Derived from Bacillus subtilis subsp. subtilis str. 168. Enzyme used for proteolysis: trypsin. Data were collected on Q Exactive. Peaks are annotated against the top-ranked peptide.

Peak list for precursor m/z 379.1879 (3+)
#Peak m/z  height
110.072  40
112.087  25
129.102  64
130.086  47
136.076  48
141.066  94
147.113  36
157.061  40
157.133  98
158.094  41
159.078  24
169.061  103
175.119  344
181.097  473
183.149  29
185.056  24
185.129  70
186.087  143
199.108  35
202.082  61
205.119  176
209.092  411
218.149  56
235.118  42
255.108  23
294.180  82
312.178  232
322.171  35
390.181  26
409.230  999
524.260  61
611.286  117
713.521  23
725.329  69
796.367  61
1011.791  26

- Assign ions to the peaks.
  m/z 110.07: imm. H
m/z 112.09: imm. R-NH3
m/z 157.13: internal IA-CO
m/z 158.09: y1-NH3
m/z 175.12: y1
m/z 185.13: internal IA
m/z 186.09: internal AN
m/z 199.11: a2
m/z 202.08: internal NS
m/z 205.12: y3++
m/z 209.09: b2-H2O
m/z 235.12: internal PH
m/z 312.18: y2
m/z 322.17: b3-H2O
m/z 409.23: y3
m/z 524.26: y4
m/z 611.29: y5
m/z 725.33: y6
m/z 796.37: y7

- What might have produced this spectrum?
  EPIANSDPHR (confidence 0.99)